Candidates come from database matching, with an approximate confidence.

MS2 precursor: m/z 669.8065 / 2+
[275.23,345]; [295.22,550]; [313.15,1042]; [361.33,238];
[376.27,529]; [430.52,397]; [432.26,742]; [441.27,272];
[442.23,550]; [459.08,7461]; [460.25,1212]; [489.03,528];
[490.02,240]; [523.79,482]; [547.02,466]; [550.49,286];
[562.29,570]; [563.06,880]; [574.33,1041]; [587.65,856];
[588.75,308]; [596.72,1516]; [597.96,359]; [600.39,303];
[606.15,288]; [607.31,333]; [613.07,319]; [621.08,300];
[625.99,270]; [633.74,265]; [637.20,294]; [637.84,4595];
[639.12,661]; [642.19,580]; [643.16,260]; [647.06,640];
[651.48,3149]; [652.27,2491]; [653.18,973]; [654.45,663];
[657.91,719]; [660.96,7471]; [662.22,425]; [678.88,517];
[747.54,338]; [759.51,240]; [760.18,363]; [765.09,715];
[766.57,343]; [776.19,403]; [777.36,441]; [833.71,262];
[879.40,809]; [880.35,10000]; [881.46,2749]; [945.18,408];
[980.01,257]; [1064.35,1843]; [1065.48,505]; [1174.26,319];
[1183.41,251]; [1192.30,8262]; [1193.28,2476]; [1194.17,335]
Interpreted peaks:
- y4, 459.08
- y5 +D, 574.33
- y7 +DS, 776.19
- b3 +[TMT6plex]-MTT, 563.06
- b5 +DS, 765.09
- b6 +D, 880.35
- b8 +PS, 1064.35
- b9 +Q, 1192.30
- b9-H2O, 1174.26
- y4 13C, 460.25
- b6 13C, 881.46
- b8 13C, 1065.48
- b9 13C, 1193.28
Suggested sequence: [TMT6plex]-MTTDSDPSQQ - 0.99
Formula: C50[13C]4H88N13[15N]O23S
Calculated monoisotopic mass: 1337.5972 Da
Error: +0.9 ppm
Bond coverage: 5 of 9
Measured neutral mass: 1337.598 Da
Order not shown by the fragments: M1-T3, D4-S5, P7-S8

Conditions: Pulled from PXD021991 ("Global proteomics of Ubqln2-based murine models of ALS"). Organisms in this study: Homo sapiens and Mus musculus. The sample: material: hippocampus; tmt channels: Ubqln2 knockout and wild type littermates mixed; method: TMT10-plex SPS-MS3, Orbitrap Fusion; fraction: 6. Enzymatic digestion was performed using trypsin. Ions fragmented via CID. Low-resolution MS/MS; allow 0.5 m/z on fragment masses.